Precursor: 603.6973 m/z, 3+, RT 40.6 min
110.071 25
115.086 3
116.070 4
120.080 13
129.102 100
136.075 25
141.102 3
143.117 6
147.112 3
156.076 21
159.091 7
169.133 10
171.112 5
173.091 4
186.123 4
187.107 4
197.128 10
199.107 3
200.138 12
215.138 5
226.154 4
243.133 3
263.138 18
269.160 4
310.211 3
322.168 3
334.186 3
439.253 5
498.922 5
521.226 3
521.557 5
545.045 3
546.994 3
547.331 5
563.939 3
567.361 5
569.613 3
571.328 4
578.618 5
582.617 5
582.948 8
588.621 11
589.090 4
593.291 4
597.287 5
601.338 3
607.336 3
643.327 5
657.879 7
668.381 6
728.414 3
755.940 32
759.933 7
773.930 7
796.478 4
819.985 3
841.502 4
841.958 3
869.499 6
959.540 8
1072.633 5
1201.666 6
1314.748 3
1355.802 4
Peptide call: VAKPVIELYKSRGVLH
Estimated probability: 0.99
Modified residues: none
Mass error: +1.6 ppm
Cleavages seen: 10 of 15
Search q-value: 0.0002
Species: Homo sapiens
Observed mass: 1808.070 Da
Order not fixed by the main ion series: V1-A2, P4-V5, S11-V14
Identified fragments:
755.940	y(13)²⁺
110.071	immonium H
136.075	immonium Y
156.076	y(1)
959.540	y(8)
657.879	y(11)²⁺
1201.666	y(10)
668.381	y(6)
143.117	a(2)
1072.633	y(9)
547.331	y(14)³⁺ iso1
439.253	internal PVIE
171.112	b(2)
796.478	y(7)
269.160	y(2)
546.994	y(14)³⁺
1314.748	y(11)
819.985	y(14)²⁺
601.338	y(10)²⁺
141.102	b(3)-H2O²⁺
310.211	internal PVI

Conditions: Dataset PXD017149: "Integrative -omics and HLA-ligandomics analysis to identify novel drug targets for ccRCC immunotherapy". The sample under study is from Homo sapiens. Conditions of this sample: material: tumor tissue; clinical group: clear cell renal cell carcinoma; extract: HLA class II peptides (Tü39 and L243 immunoprecipitation). Digestion: none; peptides measured without protease treatment. Instrument = LTQ Orbitrap; fragmentation = HCD.